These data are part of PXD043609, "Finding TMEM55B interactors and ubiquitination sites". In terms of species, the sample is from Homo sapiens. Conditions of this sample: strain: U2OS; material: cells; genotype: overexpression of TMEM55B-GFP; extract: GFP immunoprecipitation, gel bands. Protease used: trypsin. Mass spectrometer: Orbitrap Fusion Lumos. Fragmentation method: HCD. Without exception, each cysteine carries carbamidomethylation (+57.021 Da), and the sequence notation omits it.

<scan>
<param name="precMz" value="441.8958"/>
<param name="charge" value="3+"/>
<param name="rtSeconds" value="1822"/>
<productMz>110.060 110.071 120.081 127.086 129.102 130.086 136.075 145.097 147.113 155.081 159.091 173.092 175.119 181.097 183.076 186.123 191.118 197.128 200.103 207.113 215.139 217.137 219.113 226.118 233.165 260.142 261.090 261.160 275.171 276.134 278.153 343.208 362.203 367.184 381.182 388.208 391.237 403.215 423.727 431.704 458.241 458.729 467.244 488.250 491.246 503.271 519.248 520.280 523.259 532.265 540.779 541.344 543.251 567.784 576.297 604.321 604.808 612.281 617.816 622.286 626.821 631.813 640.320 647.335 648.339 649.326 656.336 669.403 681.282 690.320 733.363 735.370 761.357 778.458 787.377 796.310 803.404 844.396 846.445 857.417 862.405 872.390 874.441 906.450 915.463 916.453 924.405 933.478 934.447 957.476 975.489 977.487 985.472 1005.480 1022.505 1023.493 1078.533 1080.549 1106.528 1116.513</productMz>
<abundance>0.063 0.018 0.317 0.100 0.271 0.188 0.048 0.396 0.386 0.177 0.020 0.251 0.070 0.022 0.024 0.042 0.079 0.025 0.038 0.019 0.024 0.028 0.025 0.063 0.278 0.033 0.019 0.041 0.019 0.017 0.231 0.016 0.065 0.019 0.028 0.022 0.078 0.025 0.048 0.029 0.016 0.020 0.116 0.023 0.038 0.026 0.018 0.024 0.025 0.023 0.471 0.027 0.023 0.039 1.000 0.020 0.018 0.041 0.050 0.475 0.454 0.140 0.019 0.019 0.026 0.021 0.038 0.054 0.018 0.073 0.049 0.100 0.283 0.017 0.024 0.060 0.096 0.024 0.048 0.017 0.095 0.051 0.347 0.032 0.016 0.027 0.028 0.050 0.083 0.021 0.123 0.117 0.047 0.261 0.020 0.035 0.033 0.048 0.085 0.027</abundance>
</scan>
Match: ATAFQREELMK
Confidence: very strong, 99%
Molecular formula: C57H94N16O18S
Calculated monoisotopic mass: 1322.6653 Da
Explained intensity: 54%
Source protein: E3 ubiquitin-protein ligase rififylin (RFFL, Q8WZ73)
Protein's organism: Homo sapiens
Residues whose order the peaks leave open: none
Ion assignments: {"y1 +K": 147.113, "y2 +M": 278.153, "y3 +L": 391.237, "y4 +E": 520.280, "y5 +E": 649.326, "y6(2+) +R": 403.215, "y7 +Q": 933.478, "y7(2+)": 467.244, "y8 +F": 1080.549, "y8(2+)": 540.779, "y9(2+) +A": 576.297, "y10(2+) +T": 626.821, "b2 +AT": 173.092, "y1-H2O": 129.102, "y1-NH3": 130.086, "y2-H2O": 260.142, "y7-H2O": 915.463, "y7-NH3": 916.453, "y7-H2O(2+)": 458.241, "y7-NH3(2+)": 458.729, "y8-NH3(2+)": 532.265, "y9-NH3(2+)": 567.784, "y10-H2O(2+)": 617.816, "b2-H2O": 155.081, "b3-H2O": 226.118, "b7-NH3": 787.377, "a2": 145.097, "int AF-CO": 191.118, "int AF": 219.113, "int FQ": 276.134, "int AFQR": 503.271, "int QREE": 543.251, "imm F": 120.081}